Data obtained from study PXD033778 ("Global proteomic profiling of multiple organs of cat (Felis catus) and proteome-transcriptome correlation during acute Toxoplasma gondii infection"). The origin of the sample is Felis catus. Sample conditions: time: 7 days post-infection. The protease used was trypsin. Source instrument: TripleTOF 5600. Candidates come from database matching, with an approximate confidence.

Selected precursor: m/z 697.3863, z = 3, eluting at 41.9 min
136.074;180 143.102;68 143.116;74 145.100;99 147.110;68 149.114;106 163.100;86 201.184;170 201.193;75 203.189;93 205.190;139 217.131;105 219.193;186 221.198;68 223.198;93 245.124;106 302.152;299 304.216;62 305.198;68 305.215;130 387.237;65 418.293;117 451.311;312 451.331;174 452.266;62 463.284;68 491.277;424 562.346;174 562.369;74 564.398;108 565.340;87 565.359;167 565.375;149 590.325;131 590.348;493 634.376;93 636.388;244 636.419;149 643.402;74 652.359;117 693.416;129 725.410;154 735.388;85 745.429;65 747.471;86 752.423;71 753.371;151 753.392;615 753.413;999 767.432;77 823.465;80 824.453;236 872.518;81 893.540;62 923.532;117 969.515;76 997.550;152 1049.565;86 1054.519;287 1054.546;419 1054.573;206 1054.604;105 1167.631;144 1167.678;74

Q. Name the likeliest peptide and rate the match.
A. [iTRAQ8plex]-GEVYPFGIVGMANK[iTRAQ8plex]
How sure: secure

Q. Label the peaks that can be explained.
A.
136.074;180[Y immonium] 143.102;68[?] 143.116;74[?] 145.100;99[?] 147.110;68[?] 149.114;106[?] 163.100;86[?] 201.184;170[?] 201.193;75[?] 203.189;93[?] 205.190;139[?] 217.131;105[?] 219.193;186[?] 221.198;68[?] 223.198;93[?] 245.124;106[?] 302.152;299[?] 304.216;62[?] 305.198;68[?] 305.215;130[?] 387.237;65[?] 418.293;117[?] 451.311;312[y1] 451.331;174[?] 452.266;62[?] 463.284;68[a2] 491.277;424[b2] 562.346;174[a3] 562.369;74[?] 564.398;108[?] 565.340;87[?] 565.359;167[y2] 565.375;149[?] 590.325;131[?] 590.348;493[b3] 634.376;93[?] 636.388;244[y3] 636.419;149[?] 643.402;74[?] 652.359;117[?] 693.416;129[?] 725.410;154[a4] 735.388;85[b4-H2O] 745.429;65[?] 747.471;86[?] 752.423;71[?] 753.371;151[?] 753.392;615[?] 753.413;999[b4] 767.432;77[y4] 823.465;80[?] 824.453;236[y5] 872.518;81[?] 893.540;62[?] 923.532;117[y6] 969.515;76[?] 997.550;152[?] 1049.565;86[?] 1054.519;287[?] 1054.546;419[b7] 1054.573;206[?] 1054.604;105[?] 1167.631;144[b8] 1167.678;74[?]

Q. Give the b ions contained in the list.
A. b2, b3, b4, b7 and b8.

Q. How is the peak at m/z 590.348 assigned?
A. The signal at m/z 590.348 is annotated b3: the first 3 residues (GEV), charge 1+.